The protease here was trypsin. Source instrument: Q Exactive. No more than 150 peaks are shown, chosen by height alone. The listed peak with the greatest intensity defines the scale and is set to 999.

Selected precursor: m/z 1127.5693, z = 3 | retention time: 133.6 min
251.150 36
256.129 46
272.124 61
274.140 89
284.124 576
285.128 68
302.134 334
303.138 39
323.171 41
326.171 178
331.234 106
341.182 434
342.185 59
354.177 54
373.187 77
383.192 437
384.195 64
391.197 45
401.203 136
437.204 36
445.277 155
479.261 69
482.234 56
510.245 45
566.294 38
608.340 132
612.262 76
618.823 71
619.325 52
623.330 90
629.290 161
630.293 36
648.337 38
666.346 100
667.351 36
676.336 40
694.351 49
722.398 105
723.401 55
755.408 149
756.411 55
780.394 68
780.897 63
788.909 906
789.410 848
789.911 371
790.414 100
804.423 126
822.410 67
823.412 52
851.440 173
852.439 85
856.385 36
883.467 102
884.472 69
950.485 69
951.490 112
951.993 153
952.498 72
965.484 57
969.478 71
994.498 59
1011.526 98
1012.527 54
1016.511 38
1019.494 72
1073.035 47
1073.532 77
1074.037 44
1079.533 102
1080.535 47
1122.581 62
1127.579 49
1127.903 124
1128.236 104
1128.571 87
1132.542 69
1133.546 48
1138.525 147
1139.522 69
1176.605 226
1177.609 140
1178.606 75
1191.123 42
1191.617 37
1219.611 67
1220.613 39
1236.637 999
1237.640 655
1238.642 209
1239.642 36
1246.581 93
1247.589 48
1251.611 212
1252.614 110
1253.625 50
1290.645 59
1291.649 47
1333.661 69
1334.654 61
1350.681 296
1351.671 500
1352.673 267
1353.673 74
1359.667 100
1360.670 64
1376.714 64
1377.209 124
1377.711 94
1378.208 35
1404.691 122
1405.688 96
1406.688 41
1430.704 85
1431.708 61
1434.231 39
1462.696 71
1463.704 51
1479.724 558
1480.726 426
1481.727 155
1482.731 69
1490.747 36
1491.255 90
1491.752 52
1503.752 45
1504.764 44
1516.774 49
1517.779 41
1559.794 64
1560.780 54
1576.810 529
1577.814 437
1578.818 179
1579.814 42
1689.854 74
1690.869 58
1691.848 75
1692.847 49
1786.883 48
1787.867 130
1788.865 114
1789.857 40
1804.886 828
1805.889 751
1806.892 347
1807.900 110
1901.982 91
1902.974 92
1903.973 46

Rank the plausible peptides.
[Acetyl]-SATVNNPFQHLVEPLDPKDPQQQFYNLAK - almost certain

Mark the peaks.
{"331.23": "y3", "445.28": "y4", "608.34": "y5", "755.41": "y6", "883.47": "y7", "1011.53": "y8", "1236.64": "y10", "618.82": "y10^2", "1351.67": "y11", "676.34": "y11^2", "1576.81": "y13", "788.91": "y13^2", "1691.85": "y14", "1901.98": "y16", "1376.71": "y23^2", "1490.75": "y25^2", "302.13": "b3", "401.20": "b4", "629.29": "b6", "1138.53": "b10", "1251.61": "b11", "1350.68": "b12", "1479.72": "b13", "1689.85": "b15", "1804.89": "b16", "1073.04": "b19^2", "994.50": "y8-NH3", "1219.61": "y10-NH3", "1559.79": "y13-NH3", "780.39": "y13-NH3^2", "284.12": "b3-H2O", "383.19": "b4-H2O", "612.26": "b6-NH3", "856.39": "b8-NH3", "1333.66": "b12-NH3", "1462.70": "b13-NH3", "1786.88": "b16-H2O", "1787.87": "b16-NH3", "274.14": "a3", "251.15": "int(HL)", "326.17": "int(VEP)", "341.18": "int(DPK)", "354.18": "int(PQQ)", "373.19": "int(PFQ)", "391.20": "int(YNL)", "479.26": "int(HLVE)", "482.23": "int(PQQQ)", "510.25": "int(PFQH)", "566.29": "int(PKDPQ)", "623.33": "int(PFQHL)", "666.35": "int(PLDPKD)", "694.35": "int(PKDPQQ)", "722.40": "int(PFQHLV)", "285.13": "b3-H2O+i", "303.14": "b3+i", "342.19": "int(DPK)+i", "384.20": "b4-H2O+i", "619.33": "y10^2+i", "630.29": "b6+i", "667.35": "int(PLDPKD)+i", "723.40": "int(PFQHLV)+i", "756.41": "y6+i", "780.90": "y13-NH3^2+i", "789.41": "y13^2+i", "789.91": "y13^2+2i", "790.41": "y13^2+3i", "884.47": "y7+i", "1012.53": "y8+i", "1073.53": "b19^2+i", "1074.04": "b19^2+2i", "1139.52": "b10+i", "1220.61": "y10-NH3+i", "1237.64": "y10+i", "1238.64": "y10+2i", "1239.64": "y10+3i", "1252.61": "b11+i", "1253.63": "b11+2i", "1334.65": "b12-NH3+i", "1352.67": "y11+i", "1353.67": "y11+2i", "1377.21": "y23^2+i", "1377.71": "y23^2+2i", "1378.21": "y23^2+3i", "1463.70": "b13-NH3+i", "1480.73": "b13+i", "1481.73": "b13+2i", "1482.73": "b13+3i", "1491.26": "y25^2+i", "1491.75": "y25^2+2i", "1577.81": "y13+i", "1578.82": "y13+2i", "1579.81": "y13+3i", "1690.87": "b15+i", "1692.85": "y14+i", "1788.87": "b16-NH3+i", "1789.86": "b16-NH3+2i", "1805.89": "b16+i", "1806.89": "b16+2i", "1807.90": "b16+3i", "1902.97": "y16+i", "1903.97": "y16+2i"}

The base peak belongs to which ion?
The peak at m/z 1236.637 comes from y10, that is, the last 10 residues (PQQQFYNLAK), charge 1+.